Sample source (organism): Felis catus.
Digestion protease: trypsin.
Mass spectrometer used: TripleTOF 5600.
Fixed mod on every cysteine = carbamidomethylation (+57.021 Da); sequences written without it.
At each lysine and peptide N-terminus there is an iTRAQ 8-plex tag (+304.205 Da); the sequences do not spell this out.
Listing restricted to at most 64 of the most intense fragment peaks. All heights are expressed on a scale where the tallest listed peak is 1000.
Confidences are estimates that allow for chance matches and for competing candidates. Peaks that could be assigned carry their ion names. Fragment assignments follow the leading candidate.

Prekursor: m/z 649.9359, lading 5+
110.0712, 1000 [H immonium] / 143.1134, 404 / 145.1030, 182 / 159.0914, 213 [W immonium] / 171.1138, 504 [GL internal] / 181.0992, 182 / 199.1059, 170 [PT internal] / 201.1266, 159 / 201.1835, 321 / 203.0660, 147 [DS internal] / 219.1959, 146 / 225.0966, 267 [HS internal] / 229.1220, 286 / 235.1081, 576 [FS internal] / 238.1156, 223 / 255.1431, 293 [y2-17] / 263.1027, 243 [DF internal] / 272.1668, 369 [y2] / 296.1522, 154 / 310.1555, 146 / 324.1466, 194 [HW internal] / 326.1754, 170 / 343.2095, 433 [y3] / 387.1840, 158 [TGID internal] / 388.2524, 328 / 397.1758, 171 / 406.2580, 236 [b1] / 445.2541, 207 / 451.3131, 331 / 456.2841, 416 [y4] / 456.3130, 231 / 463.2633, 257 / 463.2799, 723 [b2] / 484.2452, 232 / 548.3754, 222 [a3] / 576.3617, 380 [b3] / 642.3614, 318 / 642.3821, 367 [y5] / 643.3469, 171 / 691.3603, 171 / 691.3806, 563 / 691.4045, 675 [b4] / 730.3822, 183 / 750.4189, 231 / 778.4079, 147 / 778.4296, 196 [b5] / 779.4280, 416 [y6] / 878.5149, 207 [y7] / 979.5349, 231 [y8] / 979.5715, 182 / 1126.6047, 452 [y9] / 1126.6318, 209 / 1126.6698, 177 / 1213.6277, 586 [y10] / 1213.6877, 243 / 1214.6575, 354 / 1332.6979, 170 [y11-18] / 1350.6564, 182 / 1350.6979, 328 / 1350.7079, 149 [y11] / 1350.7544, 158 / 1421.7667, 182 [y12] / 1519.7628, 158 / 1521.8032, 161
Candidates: {"TGLDSPTGIDFSDITAHSFTVHWIAPR": 0.99}
PTMs: only the fixed ones | Chemical formula: C140[13C]7H221N38[15N]O44 | Error: -0.9 ppm | Explained intensity: 56% | Bond coverage: 16 of 26 | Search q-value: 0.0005 | Source protein: Fibronectin (FN1, A0ABI7ZUC0) | Position in protein: 1447-1473 | Species: Felis catus